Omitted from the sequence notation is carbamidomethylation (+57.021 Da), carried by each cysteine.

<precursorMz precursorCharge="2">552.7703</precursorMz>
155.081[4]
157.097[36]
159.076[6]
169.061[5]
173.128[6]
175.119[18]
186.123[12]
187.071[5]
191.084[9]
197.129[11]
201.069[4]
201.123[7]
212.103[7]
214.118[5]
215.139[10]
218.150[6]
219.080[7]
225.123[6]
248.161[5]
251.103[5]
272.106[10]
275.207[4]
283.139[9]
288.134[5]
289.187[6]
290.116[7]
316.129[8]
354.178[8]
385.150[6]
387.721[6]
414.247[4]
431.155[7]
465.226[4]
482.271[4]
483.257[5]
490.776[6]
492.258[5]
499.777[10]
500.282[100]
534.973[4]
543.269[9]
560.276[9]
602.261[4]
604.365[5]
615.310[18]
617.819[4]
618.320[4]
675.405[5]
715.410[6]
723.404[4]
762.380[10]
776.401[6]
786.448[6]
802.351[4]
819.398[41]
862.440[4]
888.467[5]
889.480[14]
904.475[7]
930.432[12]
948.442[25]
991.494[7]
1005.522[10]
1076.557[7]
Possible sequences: {"GVEGFDPNAAK": 0.99}
Calculated monoisotopic mass: 1103.5247 Da; Mass error: +1.2 ppm; Explained intensity: 49%; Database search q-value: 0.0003; Order not fixed by the main ion series: G1-V2, P7-N8, A10-K11
Matched peaks: 218.15 = y2 +AK, 289.19 = y3 +A, 500.28 = y5 +PN, 615.31 = y6 +D, 762.38 = y7 +F, 819.40 = y8 +G, 948.44 = y9 +E, 157.10 = b2 +GV, 201.12 = y2-NH3, 483.26 = y5-NH3, 930.43 = y9-H2O, 159.08 = internal-EG-CO, 169.06 = internal-EG-H2O, 187.07 = internal-EG, 212.10 = internal-PN, 283.14 = internal-PNA, 354.18 = internal-PNAA

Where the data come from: Origin (species): Nicotiana benthamiana. Conditions of this sample: material: leaf; treatment: biotin labelling; time: 30 min; extract: streptavidin enrichment of biotinylated proteins. Protein digestion was performed with trypsin. Recorded with HCD fragmentation (instrument: Q Exactive).